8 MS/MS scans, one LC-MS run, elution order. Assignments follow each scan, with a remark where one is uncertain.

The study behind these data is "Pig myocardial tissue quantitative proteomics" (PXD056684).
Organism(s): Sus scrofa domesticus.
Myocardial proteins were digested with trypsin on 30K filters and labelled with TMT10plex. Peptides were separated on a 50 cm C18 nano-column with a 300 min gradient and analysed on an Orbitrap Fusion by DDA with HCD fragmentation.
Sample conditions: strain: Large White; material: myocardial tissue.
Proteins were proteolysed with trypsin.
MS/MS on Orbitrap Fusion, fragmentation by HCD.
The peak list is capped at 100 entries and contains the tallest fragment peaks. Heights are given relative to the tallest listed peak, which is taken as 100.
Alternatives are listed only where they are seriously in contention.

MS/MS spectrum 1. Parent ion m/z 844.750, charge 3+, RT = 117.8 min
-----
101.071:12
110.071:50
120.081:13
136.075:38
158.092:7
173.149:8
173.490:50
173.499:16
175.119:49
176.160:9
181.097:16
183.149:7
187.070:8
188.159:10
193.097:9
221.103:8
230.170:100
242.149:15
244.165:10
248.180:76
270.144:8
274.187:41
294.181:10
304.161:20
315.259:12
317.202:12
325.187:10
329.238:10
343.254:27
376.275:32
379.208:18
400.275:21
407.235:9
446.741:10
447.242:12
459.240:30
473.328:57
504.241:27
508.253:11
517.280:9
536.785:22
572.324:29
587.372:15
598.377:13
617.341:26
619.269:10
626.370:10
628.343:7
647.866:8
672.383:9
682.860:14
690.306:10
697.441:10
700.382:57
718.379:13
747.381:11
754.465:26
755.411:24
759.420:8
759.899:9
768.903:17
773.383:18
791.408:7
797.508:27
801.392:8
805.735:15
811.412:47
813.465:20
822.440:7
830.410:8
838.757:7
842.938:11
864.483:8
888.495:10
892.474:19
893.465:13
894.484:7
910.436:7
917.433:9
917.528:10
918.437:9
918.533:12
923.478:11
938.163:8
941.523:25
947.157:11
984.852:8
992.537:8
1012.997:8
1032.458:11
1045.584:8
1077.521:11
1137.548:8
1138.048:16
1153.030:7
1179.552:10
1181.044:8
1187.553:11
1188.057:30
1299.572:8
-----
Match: unassigned

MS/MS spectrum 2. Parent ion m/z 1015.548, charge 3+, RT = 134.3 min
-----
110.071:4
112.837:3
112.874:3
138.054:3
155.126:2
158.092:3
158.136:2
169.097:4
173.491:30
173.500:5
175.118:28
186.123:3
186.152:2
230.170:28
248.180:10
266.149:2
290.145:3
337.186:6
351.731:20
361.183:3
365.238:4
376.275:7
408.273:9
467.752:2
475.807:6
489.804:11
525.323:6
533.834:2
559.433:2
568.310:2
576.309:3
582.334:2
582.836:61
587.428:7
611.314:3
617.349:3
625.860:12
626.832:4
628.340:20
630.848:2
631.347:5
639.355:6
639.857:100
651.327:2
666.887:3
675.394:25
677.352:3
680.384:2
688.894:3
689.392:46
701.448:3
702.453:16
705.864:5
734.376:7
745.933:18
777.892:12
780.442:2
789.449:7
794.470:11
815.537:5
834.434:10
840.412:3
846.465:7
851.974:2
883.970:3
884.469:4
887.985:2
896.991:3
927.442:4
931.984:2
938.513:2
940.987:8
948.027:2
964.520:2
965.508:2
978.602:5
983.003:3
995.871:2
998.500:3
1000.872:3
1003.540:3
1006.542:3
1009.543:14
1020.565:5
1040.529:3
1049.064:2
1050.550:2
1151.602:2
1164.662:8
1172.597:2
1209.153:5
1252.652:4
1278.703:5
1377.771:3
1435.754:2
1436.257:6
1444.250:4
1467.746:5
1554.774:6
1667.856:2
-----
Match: [TMT6plex]-K[TMT6plex]DDEENYLDLFSHK[TMT6plex]NMK[TMT6plex] with an M+2 precursor (0.15); alternatively [TMT6plex]-K[TMT6plex]DDEEN[Deamidated]YLDLFSHK[TMT6plex]NMK[TMT6plex] with an M+1 precursor (0.10)
The 1 Da shift has two readings: isotope or deamidation.
Fragment matches for the first candidate:
230.170	cleaved tag
675.394	y7++
351.731	b2++
702.453	b2
376.275	y1
789.449	y9++
587.428	b1
110.071	imm. H
1049.064	y13++
780.442	y9-H2O++
559.433	a1

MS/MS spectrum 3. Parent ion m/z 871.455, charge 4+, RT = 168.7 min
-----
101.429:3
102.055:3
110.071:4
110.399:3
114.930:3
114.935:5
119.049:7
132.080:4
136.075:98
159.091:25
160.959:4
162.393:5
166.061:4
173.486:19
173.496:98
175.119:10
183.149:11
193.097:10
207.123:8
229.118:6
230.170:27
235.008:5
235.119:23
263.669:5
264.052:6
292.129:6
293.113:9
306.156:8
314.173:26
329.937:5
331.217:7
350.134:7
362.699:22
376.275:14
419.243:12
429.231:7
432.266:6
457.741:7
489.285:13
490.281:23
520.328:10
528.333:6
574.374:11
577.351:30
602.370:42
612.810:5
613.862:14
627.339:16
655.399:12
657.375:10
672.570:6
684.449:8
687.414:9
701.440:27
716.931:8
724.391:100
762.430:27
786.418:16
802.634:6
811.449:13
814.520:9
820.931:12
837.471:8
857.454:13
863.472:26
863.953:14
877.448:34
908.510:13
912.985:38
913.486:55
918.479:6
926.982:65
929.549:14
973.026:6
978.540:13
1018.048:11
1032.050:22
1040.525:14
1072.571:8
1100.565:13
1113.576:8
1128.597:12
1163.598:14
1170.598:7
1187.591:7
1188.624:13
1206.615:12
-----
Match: [TMT6plex]-TTGIVLDSGDGVTH[Carbamidomethyl]NVPIYEGYALPHAIMR (0.70)
Fragment matches:
724.391	y6
136.075	imm. Y
926.982	b16++
602.370	b4
877.448	b15++
230.170	cleaved tag
701.440	b5
314.173	y5++
235.119	internal PH
490.281	y4
362.699	y6++
1032.050	b18++
627.339	y5
929.549	b7
908.510	y8
489.285	b3
1188.624	b10
419.243	y3
1206.615	b21++
1128.597	y10
574.374	a4
175.119	y1
814.520	b6
293.113	internal YE
1113.576	b19++
306.156	y2
837.471	y7
207.123	internal PH-CO
331.217	b1
350.134	internal YEG
432.266	b2
229.118	internal LD
292.129	internal GYA
110.071	imm. H
102.055	imm. E

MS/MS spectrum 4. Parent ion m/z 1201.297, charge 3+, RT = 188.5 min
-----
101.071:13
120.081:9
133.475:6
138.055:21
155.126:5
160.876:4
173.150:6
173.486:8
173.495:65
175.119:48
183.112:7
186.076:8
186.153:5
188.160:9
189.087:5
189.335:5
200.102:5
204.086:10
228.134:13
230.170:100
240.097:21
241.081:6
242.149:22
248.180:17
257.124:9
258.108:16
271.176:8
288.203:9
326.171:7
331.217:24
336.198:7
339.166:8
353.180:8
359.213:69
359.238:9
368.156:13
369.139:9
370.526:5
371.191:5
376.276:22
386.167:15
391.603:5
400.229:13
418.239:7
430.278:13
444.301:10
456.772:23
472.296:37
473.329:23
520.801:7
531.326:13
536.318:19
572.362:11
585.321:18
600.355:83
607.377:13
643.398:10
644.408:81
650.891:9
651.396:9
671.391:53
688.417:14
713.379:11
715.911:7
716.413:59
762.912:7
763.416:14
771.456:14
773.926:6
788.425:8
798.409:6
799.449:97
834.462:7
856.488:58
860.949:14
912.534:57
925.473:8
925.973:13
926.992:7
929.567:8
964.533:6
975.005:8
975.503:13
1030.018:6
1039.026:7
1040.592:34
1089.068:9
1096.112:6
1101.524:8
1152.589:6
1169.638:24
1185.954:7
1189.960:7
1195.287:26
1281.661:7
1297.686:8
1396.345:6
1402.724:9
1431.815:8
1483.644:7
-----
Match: [TMT6plex]-ELQAQLQEQQVQVE[Carboxy]MDMSK[TMT6plex]PDLTAALR (0.85)
Intensity explained: 67%
Fragment matches:
230.170	cleaved tag
799.449	b5
600.355	b3
644.408	y6
359.213	b1
716.413	y11++
856.488	y8
912.534	b6
671.391	b4
175.119	y1
472.296	b2
1040.592	b7
1195.287	precursor-H2O+++
331.217	a1
1169.638	b8
242.149	internal LQ
240.097	internal QE-H2O
258.108	internal QE
386.167	internal QEQ
771.456	a5
531.326	y5
228.134	internal QV
607.377	y9++
101.071	imm. Q
368.156	internal QEQ-H2O
430.278	y4
975.503	y15++
572.362	a3
643.398	a4
444.301	a2
651.396	y10++ 13C
359.238	y3
1089.068	y17++
257.124	internal QQ
650.891	y10++
288.203	y2
271.176	y2-NH3
353.180	internal LQE-H2O
1297.686	b9
1431.815	y11
326.171	internal PDL
773.926	y12++
371.191	internal LQE
200.102	internal QA

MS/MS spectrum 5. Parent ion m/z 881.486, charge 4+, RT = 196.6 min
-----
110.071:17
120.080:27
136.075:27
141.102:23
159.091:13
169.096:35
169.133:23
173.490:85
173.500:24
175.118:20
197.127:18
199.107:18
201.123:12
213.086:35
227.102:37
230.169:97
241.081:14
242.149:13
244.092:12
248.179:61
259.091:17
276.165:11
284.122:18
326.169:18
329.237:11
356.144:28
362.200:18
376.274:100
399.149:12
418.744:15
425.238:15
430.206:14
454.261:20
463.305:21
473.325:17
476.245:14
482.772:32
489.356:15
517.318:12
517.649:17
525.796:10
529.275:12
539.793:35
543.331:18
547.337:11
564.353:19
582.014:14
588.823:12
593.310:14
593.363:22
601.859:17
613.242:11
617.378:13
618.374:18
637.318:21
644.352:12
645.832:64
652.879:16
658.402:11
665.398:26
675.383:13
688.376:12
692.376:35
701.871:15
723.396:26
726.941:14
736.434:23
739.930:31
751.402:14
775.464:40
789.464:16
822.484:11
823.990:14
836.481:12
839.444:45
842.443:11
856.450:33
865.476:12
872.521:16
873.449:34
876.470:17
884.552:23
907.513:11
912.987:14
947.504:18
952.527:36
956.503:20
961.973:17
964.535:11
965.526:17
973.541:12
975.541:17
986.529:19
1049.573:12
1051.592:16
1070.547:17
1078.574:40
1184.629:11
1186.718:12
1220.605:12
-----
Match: [TMT6plex]-H[Carbamidomethyl]IADLAGNPDLVLPVPAFNVINGGSHAGNK[TMT6plex] (0.35)
Fragment matches:
376.274	y1
230.169	cleaved tag
645.832	b10++
1078.574	b8
539.793	b8++
856.450	y15++
482.772	b7++
120.080	imm. F
723.396	b4
637.318	b10-NH3++
454.261	b6++
956.503	y8
618.374	y4
362.200	b4++
326.169	internal PDL
110.071	imm. H
1070.547	y9
1051.592	y19-H2O++
418.744	b5++
425.238	internal PDLV
430.206	internal PAFN
242.149	internal LAG
836.481	b5
529.275	internal PAFNV
547.337	y3
907.513	b6
964.535	b7

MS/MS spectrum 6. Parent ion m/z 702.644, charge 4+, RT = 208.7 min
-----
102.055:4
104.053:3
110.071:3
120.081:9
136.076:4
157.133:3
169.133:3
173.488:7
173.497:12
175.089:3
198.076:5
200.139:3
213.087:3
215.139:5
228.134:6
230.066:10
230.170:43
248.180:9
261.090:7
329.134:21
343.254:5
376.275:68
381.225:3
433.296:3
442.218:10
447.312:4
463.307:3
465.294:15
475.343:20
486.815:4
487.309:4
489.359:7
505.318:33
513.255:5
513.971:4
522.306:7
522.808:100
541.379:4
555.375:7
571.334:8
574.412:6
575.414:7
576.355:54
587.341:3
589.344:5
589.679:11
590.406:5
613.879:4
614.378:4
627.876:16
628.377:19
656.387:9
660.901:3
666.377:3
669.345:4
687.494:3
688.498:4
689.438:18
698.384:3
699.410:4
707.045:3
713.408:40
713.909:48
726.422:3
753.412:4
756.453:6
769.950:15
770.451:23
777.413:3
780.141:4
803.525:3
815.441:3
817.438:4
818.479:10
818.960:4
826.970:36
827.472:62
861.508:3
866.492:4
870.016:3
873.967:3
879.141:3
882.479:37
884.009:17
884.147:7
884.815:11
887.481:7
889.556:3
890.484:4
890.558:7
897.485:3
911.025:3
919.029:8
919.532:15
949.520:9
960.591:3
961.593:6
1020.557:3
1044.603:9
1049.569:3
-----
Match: unknown

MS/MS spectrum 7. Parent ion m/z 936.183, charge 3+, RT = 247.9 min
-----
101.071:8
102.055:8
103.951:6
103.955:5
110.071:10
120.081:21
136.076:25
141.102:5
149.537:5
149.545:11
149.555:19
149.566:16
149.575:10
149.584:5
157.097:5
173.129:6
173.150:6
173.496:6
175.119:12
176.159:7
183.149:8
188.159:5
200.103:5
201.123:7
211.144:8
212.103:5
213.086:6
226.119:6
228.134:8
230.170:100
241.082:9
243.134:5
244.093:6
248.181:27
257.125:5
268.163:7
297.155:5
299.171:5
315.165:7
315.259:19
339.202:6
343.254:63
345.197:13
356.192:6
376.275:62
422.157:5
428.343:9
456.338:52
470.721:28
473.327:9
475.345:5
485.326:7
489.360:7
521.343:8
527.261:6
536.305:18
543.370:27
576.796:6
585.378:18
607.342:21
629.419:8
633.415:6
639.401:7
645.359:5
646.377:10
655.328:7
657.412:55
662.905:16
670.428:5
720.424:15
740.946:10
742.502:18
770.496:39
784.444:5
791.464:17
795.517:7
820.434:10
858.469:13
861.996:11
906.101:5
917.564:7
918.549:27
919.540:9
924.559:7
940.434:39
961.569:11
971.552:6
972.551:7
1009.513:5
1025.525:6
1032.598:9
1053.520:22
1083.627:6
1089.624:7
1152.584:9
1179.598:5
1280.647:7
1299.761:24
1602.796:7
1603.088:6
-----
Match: [TMT6plex]-N[Deamidated]FYGGNGIVGAQVPLGAGIALAC[Carbamidomethyl]K[TMT6plex] (0.98)
Intensity explained: 36%
Fragment matches:
230.170	cleaved tag
376.275	y1
940.434	b7
136.076	imm. Y
1299.761	y11
1053.520	b8
120.081	imm. F
607.342	y3
536.305	y2
791.464	y5
720.424	y4
345.197	b1
961.569	y7
1032.598	y8
1152.584	b9
228.134	internal VGA
101.071	imm. Q
1089.624	y9
655.328	b3
1280.647	b11
268.163	internal PLG
1025.525	a8
339.202	internal PLGA
356.192	internal VGAQ
299.171	internal AQV
257.125	internal GAQ

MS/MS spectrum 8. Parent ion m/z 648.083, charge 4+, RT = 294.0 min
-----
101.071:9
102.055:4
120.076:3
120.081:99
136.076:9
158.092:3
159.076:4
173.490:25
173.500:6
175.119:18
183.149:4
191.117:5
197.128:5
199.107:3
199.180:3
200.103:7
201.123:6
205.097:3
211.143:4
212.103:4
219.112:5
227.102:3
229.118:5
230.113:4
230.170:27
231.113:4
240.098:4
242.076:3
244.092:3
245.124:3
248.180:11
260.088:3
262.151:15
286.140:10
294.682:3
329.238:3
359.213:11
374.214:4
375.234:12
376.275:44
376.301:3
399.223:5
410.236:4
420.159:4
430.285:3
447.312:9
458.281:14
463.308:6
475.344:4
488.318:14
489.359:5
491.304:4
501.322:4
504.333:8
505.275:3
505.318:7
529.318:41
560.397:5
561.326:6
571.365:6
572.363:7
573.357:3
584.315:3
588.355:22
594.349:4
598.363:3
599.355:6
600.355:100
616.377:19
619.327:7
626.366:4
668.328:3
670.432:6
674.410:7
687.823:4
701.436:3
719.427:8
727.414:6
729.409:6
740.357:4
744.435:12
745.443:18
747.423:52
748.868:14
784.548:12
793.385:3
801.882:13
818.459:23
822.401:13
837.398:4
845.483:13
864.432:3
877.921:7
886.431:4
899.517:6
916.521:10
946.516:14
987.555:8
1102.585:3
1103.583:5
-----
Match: [TMT6plex]-EVAAFAQFGSDLDAATQQLLSR with a sodium ion in place of a proton (+21.982 Da) (unlocalised) (0.90)
Fragment matches:
600.355	b4
120.081	imm. F
747.423	b5
529.318	b3
230.170	cleaved tag
818.459	b6
616.377	y5
175.119	y1
262.151	y2
748.868	y14++
458.281	b2
946.516	b7
488.318	y4
845.483	y7
822.401	y15++
375.234	y3
744.435	y6
359.213	b1
916.521	y8
101.071	imm. Q
987.555	y9
719.427	a5
200.103	internal AQ
877.921	y16-NH3++
572.363	a4
599.355	y5-NH3
201.123	internal LS
727.414	y6-NH3
729.409	b5-H2O
229.118	internal LD
219.112	internal AF
191.117	internal AF-CO
886.431	y16++
230.113	internal TQ
102.055	imm. E
212.103	internal TQ-H2O
740.357	y14-NH3++
501.322	a3
598.363	y5-H2O
158.092	y1-NH3
668.328	y12-NH3++
1102.585	y10
430.285	a2
205.097	internal FG
245.124	y2-NH3